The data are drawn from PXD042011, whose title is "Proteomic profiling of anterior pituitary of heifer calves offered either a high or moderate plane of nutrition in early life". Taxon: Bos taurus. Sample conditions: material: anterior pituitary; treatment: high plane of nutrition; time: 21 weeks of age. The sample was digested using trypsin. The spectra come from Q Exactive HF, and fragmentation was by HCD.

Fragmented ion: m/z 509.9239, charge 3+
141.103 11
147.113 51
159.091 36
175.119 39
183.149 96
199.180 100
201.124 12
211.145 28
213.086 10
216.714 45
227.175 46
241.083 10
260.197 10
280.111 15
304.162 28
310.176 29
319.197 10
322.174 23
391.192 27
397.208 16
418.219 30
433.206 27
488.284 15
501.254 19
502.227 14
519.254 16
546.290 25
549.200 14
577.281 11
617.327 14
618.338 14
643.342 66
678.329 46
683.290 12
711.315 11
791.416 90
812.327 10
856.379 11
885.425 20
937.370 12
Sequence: FRNPPGTDPLEER (99%)
Chemical formula: C66H102N20O22
Calculated mass: 1526.7478 Da
Intensity explained: 23%
Bonds covered: 6 of 12
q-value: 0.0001
From protein: Cell cycle control protein 50A (TMEM30A, Q17QL5)
Protein positions: 214-226
Organism: Bos taurus
Measured neutral mass: 1526.750 Da
Fragment annotation: 175.119 -> y1, 304.162 -> y2, 322.174 -> y5(2+), 418.219 -> b3, 433.206 -> y3, 546.290 -> y4, 643.342 -> y5, 885.425 -> b8
Probable co-eluting peptide: LIITEETAK [z=2] - 147.113 -> y1, 227.175 -> b2, 319.197 -> y3, 577.281 -> y5, 678.329 -> y6, 791.416 -> y7